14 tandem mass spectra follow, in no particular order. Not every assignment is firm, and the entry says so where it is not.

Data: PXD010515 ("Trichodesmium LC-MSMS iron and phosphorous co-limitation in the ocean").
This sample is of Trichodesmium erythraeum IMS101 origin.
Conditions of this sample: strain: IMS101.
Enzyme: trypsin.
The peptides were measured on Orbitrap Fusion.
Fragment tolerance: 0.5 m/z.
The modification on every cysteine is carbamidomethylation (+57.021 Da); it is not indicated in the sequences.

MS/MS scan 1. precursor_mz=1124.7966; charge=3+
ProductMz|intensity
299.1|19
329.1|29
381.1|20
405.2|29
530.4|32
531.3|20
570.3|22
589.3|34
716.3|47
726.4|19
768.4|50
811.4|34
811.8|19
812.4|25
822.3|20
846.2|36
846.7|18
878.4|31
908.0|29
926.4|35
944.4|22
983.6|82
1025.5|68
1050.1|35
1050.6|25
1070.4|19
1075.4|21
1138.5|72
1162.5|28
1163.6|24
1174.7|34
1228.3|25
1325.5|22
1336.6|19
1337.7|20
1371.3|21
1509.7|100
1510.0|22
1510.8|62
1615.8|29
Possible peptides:
#1 EENGNYDLDLSDSDVDLNSDSNDSDDSGPIR (60%)
#2 something unlisted (40%)
Peak annotations:
mz,ion
822.3,b(7)
846.2,y(8)
944.4,y(9)-NH3
1050.6,b(9)
1075.4,y(10)
1162.5,y(11)

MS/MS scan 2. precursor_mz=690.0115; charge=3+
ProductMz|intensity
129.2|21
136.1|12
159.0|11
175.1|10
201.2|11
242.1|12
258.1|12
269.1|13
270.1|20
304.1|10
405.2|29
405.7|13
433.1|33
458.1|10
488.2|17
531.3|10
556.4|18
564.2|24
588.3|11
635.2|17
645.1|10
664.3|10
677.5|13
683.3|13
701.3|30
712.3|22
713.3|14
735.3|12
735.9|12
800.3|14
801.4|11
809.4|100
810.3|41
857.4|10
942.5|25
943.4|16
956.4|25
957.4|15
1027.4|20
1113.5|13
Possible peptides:
#1 IKPGNPGYDVAFPGDYMVK (90%)
Chemical formula: C96H142N22O27S
Error: -0.4 ppm
Backbone bonds with an ion: 8 of 18
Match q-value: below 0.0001
Protein: Extracellular solute-binding protein, family 1 (Tery_2816, Q110T2)
Residues: 73-91
Species: Trichodesmium erythraeum
Peak annotations:
mz,ion
136.1,imm(Y)
242.1,b(2)
304.1,b(6) 2+
405.2,y(7) 2+ or b(8)-H2O 2+
564.2,y(10) 2+
664.3,b(7)
712.3,y(6)
809.4,y(7)
810.3,y(7) iso1
942.5,b(9)
943.4,b(9) iso1
956.4,y(8)
957.4,y(8) iso1
1027.4,y(9)

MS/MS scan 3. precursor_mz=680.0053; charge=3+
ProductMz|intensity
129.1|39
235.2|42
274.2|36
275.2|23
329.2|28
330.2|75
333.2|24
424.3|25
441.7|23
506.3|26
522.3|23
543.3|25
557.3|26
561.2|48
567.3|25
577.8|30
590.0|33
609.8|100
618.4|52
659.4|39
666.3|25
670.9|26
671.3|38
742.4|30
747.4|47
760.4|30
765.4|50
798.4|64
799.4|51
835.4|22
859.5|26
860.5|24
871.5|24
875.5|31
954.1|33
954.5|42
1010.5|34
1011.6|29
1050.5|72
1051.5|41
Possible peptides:
#1 MSGGDHLHSGTVVGKLEGEK (90%)
Chemical formula: C85H140N26O30S
Error: -0.4 ppm
Backbone bonds with an ion: 5 of 19
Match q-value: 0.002
Peak annotations:
mz,ion
129.1,y(1)-H2O
333.2,y(3) or b(4)
557.3,y(5)-H2O or a(6)
567.3,b(6)-H2O
590.0,b(12) 2+
659.4,b(14)-H2O 2+
671.3,y(13) 2+
742.4,y(7)-H2O
760.4,y(7)
835.4,b(8)
859.5,y(8)
954.1,y(19) 2+

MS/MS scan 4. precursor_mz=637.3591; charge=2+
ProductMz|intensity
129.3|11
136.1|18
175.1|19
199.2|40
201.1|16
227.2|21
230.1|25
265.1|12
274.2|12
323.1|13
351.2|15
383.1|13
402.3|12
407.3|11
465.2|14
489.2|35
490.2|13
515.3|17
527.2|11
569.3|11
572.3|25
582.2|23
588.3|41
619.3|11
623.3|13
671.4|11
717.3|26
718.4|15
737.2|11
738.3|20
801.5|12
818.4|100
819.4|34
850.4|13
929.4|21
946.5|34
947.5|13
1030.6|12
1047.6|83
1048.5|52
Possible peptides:
#1 ILTQTEVSQVR (99%)
Chemical formula: C54H96N16O19
Error: -0.1 ppm
Backbone bonds with an ion: 9 of 10
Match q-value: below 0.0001
Protein: Pyridine nucleotide-disulphide oxidoreductase dimerisation region (Tery_1612, Q115D3)
Residues: 240-250
Species: Trichodesmium erythraeum
Peak annotations:
mz,ion
175.1,y(1)
199.2,a(2)
227.2,b(2)
274.2,y(2)
402.3,y(3)
489.2,y(4)
490.2,y(4) iso1
515.3,y(9)-H2O 2+
588.3,y(5)
717.3,y(6)
718.4,y(6) iso1
801.5,y(7)-NH3
818.4,y(7)
819.4,y(7) iso1
929.4,y(8)-NH3
946.5,y(8)
947.5,y(8) iso1
1030.6,y(9)-NH3
1047.6,y(9)
1048.5,y(9) iso1

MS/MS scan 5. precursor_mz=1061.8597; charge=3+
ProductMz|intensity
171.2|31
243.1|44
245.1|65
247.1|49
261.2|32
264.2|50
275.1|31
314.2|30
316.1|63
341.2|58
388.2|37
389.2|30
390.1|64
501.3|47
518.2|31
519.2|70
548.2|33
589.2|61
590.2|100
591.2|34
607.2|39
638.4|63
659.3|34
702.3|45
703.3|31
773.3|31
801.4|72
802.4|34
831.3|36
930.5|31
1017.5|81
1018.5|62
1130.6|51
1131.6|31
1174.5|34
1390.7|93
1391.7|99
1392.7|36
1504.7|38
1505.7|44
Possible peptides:
#1 QYDEAIESFNQAIGINPYLSEYHLGLAK (90%)
Chemical formula: C145H215N35O46
Error: +0.4 ppm
Backbone bonds with an ion: 10 of 27
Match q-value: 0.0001
Protein: TPR repeat (Tery_1499, Q115N9)
Residues: 160-187
Species: Trichodesmium erythraeum
Peak annotations:
mz,ion
264.2,a(2)
275.1,b(2)-NH3
388.2,y(4)
390.1,b(3)-NH3
501.3,y(5)
518.2,b(4)-H2O
519.2,b(4)-NH3
589.2,b(5)-H2O
607.2,b(5)
638.4,y(6)
702.3,b(6)-H2O
801.4,y(7)
802.4,y(7) iso1
831.3,b(7)-H2O or b(15)-H2O 2+
930.5,y(8)
1017.5,y(9)
1018.5,y(9) iso1
1130.6,y(10)
1131.6,y(10) iso1
1390.7,y(12)
1391.7,y(12) iso1
1504.7,y(13)
1505.7,y(13) iso1

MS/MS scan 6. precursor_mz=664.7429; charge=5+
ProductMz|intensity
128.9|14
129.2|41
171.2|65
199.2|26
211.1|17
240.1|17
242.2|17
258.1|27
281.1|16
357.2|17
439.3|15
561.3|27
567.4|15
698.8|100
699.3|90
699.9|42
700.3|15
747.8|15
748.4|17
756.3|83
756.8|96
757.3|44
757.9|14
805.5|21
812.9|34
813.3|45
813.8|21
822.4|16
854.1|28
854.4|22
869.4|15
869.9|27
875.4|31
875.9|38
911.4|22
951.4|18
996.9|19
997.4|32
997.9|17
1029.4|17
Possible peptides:
#1 VVEQLKPLLDKGDM(+15.99)IIDGGNSLYEDTERR (90%)
Chemical formula: C142H235N39O50S
Error: +0.5 ppm
Backbone bonds with an ion: 10 of 28
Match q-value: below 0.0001
Protein: 6-phosphogluconate dehydrogenase, decarboxylating (Tery_1834, Q114I4)
Residues: 84-112
Species: Trichodesmium erythraeum
Peak annotations:
mz,ion
171.2,a(2)
199.2,b(2)
281.1,y(4) 2+
439.3,b(4)-NH3
561.3,y(4)
698.8,y(12) 2+
756.3,y(13) 2+
805.5,y(6)
813.3,y(14) 2+
869.9,y(15) 2+
875.4,y(23) 3+
951.4,y(7)-NH3
997.4,b(27) 3+
1029.4,y(18) 2+

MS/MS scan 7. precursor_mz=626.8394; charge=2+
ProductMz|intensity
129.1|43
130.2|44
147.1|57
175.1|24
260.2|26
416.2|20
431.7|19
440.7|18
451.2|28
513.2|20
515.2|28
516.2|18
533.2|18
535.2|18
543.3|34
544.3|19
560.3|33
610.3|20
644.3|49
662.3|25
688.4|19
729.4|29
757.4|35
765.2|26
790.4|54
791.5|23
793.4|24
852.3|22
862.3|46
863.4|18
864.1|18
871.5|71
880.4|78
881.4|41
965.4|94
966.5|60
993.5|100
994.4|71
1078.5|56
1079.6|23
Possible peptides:
#1 TRQEFMSLIK (98%)
Chemical formula: C55H93N15O16S
Error: -0.2 ppm
Backbone bonds with an ion: 6 of 9
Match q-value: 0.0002
Protein: GTP cyclohydrolase 1 (folE, Q10VY5)
Residues: 197-206
Species: Trichodesmium erythraeum
Peak annotations:
mz,ion
129.1,y(1)-H2O
147.1,y(1)
260.2,y(2)
440.7,b(7) 2+
515.2,b(4)
644.3,b(5)-H2O
662.3,b(5)
793.4,b(6)
852.3,a(7)
880.4,b(7)
881.4,b(7) iso1
993.5,b(8)
994.4,b(8) iso1

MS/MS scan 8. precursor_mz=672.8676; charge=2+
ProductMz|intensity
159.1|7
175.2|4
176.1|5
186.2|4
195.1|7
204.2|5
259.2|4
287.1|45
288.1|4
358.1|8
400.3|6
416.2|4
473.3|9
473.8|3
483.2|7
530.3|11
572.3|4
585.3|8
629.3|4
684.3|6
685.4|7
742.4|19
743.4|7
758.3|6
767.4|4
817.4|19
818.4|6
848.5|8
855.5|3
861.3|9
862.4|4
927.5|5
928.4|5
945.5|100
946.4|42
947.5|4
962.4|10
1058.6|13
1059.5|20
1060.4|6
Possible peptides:
#1 TGQLPYLRPDGK (99%)
Chemical formula: C60H97N17O18
Error: +0.7 ppm
Backbone bonds with an ion: 8 of 11
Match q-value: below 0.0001
Protein: S-adenosylmethionine synthase (metK, Q10VU5)
Residues: 166-177
Species: Trichodesmium erythraeum
Peak annotations:
mz,ion
159.1,b(2)
186.2,y(2)-H2O
204.2,y(2)
259.2,a(3)
287.1,b(3)
400.3,b(4)
416.2,y(4)
473.3,y(8) 2+
530.3,y(9) 2+
572.3,y(5)
585.3,y(10)-H2O 2+ or y(10)-NH3 2+
685.4,y(6)
848.5,y(7)
927.5,y(8)-H2O
928.4,y(8)-NH3
945.5,y(8)
946.4,y(8) iso1
1058.6,y(9)

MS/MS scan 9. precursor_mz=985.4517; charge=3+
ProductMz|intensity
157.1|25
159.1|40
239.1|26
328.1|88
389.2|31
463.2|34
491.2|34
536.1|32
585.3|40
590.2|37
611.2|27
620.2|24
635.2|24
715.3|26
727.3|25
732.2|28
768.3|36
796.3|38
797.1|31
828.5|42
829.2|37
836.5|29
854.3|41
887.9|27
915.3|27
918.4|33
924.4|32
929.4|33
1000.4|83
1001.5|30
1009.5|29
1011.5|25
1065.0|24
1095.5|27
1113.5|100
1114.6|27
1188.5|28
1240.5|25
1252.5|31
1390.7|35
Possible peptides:
#1 AMWM(+15.99)M(+15.99)LQQEAPDDYVIATNETHSIK (85%)
#2 something unlisted (15%)
Chemical formula: C127H196N32O43S3
Error: +1.2 ppm
Backbone bonds with an ion: 11 of 24
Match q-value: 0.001
Protein: GDP-mannose 4,6-dehydratase (gmd, Q118X8)
Residues: 240-264
Species: Trichodesmium erythraeum
Peak annotations:
mz,ion
159.1,imm(W)
389.2,b(3)
536.1,b(4) or y(14) 3+
585.3,y(5)
635.2,y(17) 3+
768.3,a(6)
796.3,b(6)
828.5,y(7)
918.4,y(23) 3+
924.4,b(7)
929.4,y(8)
1000.4,y(9)
1001.5,y(9) iso1
1095.5,y(10)-H2O
1113.5,y(10)
1114.6,y(10) iso1
1252.5,b(10)

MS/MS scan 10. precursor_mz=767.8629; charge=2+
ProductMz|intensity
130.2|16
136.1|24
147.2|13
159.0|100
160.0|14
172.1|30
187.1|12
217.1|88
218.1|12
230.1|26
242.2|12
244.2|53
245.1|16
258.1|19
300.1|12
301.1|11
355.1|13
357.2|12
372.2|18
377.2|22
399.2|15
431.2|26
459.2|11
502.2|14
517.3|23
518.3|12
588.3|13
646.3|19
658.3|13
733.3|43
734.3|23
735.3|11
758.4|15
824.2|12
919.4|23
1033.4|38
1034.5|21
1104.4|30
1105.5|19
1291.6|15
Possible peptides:
#1 MIWANWSECLPK (99%)
Chemical formula: C70H103N17O18S2
Error: +0.3 ppm
Backbone bonds with an ion: 10 of 11
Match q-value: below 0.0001
Protein: glutamate synthase (ferredoxin) (Tery_0466, Q119A1)
Residues: 1508-1519
Species: Trichodesmium erythraeum
Peak annotations:
mz,ion
147.2,y(1)
159.0,imm(W)
217.1,a(2)
244.2,y(2)
245.1,b(2)
357.2,y(3)
431.2,b(3)
502.2,b(4)
517.3,y(4)
588.3,a(5)
646.3,y(5)
733.3,y(6)
734.3,y(6) iso1
919.4,y(7)
1033.4,y(8)
1034.5,y(8) iso1
1104.4,y(9)
1105.5,y(9) iso1
1291.6,b(10)

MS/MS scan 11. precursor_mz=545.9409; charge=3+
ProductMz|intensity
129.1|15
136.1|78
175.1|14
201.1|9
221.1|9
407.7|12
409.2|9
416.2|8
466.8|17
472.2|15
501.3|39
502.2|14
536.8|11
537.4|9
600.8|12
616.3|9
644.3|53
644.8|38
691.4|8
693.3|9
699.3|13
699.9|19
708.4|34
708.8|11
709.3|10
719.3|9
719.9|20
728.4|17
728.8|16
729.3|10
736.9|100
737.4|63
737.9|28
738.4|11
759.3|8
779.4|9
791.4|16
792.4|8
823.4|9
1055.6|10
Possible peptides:
#1 YGQSQEELREQLR (99%)
Chemical formula: C68H110N22O25
Error: -0.2 ppm
Backbone bonds with an ion: 9 of 12
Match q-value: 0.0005
Protein: Pentapeptide repeat (Tery_0271, Q119S0)
Residues: 780-792
Species: Trichodesmium erythraeum
Peak annotations:
mz,ion
136.1,imm(Y)
175.1,y(1)
221.1,b(2)
407.7,y(6) 2+
416.2,y(3)
472.2,y(7) 2+
536.8,y(8) 2+
600.8,y(9) 2+
644.3,y(10) 2+
693.3,b(6)
708.4,y(11) 2+
736.9,y(12) 2+

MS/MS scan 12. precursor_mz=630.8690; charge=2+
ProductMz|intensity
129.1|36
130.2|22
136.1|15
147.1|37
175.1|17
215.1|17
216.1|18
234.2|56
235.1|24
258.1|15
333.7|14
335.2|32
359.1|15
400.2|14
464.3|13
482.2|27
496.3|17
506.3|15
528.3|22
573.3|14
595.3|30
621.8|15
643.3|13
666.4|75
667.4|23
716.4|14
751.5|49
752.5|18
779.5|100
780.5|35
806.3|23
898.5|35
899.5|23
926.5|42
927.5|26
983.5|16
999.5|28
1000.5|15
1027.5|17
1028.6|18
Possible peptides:
#1 RIPEVAIFTSK (99%)
Chemical formula: C58H97N15O16
Error: -0.3 ppm
Backbone bonds with an ion: 6 of 10
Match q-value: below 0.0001
Protein: Cupin 4 (Tery_3032, Q10ZZ1)
Residues: 94-104
Species: Trichodesmium erythraeum
Peak annotations:
mz,ion
129.1,a(1)
147.1,y(1)
216.1,y(2)-H2O
234.2,y(2)
333.7,y(6) 2+ or b(6) 2+
335.2,y(3)
482.2,y(4)
496.3,b(4)
595.3,y(5) or b(5)
621.8,prec-H2O 2+
666.4,y(6)
667.4,y(6) iso1
779.5,b(7)
780.5,b(7) iso1
926.5,b(8)
927.5,b(8) iso1
1027.5,b(9)

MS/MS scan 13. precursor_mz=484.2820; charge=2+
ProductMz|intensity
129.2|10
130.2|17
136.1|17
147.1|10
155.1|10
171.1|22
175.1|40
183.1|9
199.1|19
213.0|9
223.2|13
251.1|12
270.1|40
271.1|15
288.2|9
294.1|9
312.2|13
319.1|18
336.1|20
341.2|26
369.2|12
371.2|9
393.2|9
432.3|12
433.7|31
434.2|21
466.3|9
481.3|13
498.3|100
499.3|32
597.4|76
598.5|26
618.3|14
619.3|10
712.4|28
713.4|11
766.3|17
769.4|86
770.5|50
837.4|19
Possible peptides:
#1 TPGDVPLLR (99%)
Chemical formula: C43H74N12O13
Error: -0.4 ppm
Backbone bonds with an ion: 7 of 8
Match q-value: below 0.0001
Protein: DUF2808 domain-containing protein (Tery_4706, Q10VQ5)
Residues: 192-200
Species: Trichodesmium erythraeum
Peak annotations:
mz,ion
171.1,a(2)
175.1,y(1)
199.1,b(2)
270.1,y(2)-H2O
288.2,y(2)
371.2,b(4)
433.7,y(8) 2+
481.3,y(4)-NH3
498.3,y(4)
499.3,y(4) iso1
597.4,y(5)
598.5,y(5) iso1
712.4,y(6)
713.4,y(6) iso1
769.4,y(7)
770.5,y(7) iso1

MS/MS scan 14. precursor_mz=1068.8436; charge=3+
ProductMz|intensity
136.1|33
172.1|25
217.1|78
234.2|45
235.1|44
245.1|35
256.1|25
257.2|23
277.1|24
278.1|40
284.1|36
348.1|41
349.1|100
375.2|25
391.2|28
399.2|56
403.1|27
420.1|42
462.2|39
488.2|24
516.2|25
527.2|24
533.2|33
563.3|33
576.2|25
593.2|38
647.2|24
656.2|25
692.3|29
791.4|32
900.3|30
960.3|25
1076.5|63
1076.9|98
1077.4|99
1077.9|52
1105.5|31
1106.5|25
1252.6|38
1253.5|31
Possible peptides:
#1 MIYNAAYLIPWDQEEDFGEKVETIDSK (90%)
Chemical formula: C145H214N32O48S
Error: +2.5 ppm
Backbone bonds with an ion: 11 of 26
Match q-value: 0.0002
Protein: Gas vesicle synthesis GvpLGvpF (Tery_2339, Q112L5)
Residues: 213-239
Species: Trichodesmium erythraeum
Peak annotations:
mz,ion
136.1,imm(Y)
217.1,a(2)
234.2,y(2)
245.1,b(2)
349.1,y(3)
391.2,b(3)-NH3
462.2,y(4)
527.2,b(9) 2+
563.3,y(5)
576.2,b(5)-NH3
593.2,b(5)
647.2,b(6)-NH3
692.3,y(6)
791.4,y(7)
1076.9,y(18) 2+
1105.5,y(10)
1106.5,y(10) iso1
1252.6,y(11)
1253.5,y(11) iso1